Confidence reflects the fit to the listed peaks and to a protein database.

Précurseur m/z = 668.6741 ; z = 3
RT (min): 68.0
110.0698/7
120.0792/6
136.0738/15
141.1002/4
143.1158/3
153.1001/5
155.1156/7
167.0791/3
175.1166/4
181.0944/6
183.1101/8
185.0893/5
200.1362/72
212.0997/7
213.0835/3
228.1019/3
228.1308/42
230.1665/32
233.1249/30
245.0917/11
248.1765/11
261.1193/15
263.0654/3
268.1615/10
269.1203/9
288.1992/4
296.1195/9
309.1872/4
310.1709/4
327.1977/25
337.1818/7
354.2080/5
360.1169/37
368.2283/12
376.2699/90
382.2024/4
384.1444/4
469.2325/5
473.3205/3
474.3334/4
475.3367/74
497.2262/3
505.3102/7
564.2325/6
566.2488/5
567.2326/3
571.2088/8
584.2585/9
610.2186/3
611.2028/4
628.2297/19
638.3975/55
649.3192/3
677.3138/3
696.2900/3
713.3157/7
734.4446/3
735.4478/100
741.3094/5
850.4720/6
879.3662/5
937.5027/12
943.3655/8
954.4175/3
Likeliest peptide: NLVPM(+15.99)DPNGLSDPYVK(+229.16)
Confidence: 0.95
Other contenders: nothing close
Mods: oxidation on M5 and a TMT 6/10/11-plex tag on K16; Theoretical neutral mass: 2003.0237 Da; Mass error: -11.6 ppm; Share of listed intensity explained: 80%; Bond coverage: 9 of 15; Source protein: Protein kinase C beta type (Prkcb, P68404); Measured neutral mass: 2003.000 Da
Ions assigned: Imm-Y 136.07 | DP-CO internal 185.09 | a2 200.14 | PN internal 212.10 | DP internal 213.08 | b2 228.13 | tag ion 230.17 | PY-CO internal 233.12 | PM(+15.99) internal 245.09 | PY internal 261.12 | M(+15.99)D internal 263.07 | PNG internal 269.12 | b3-H2O 309.19 | b3-NH3 310.17 | b3 327.20 | PM(+15.99)D internal 360.12 | y4²⁺ 368.23 | y1 376.27 | PNGL internal 382.20 | DPNG internal 384.14 | PNGLS internal 469.23 | y2 475.34 | PM(+15.99)DPN internal 571.21 | PNGLSD internal 584.26 | PM(+15.99)DPNG internal 628.23 | y3 638.40 | y4 735.45 | y5 850.47 | y6 937.50 | b9 954.42

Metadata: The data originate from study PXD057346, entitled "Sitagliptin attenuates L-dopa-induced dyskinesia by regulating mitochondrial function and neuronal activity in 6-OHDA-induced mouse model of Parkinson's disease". Derived from Mus musculus. Protease: trypsin. The mass spectrometer used was Orbitrap Exploris 240, with HCD as the fragmentation method.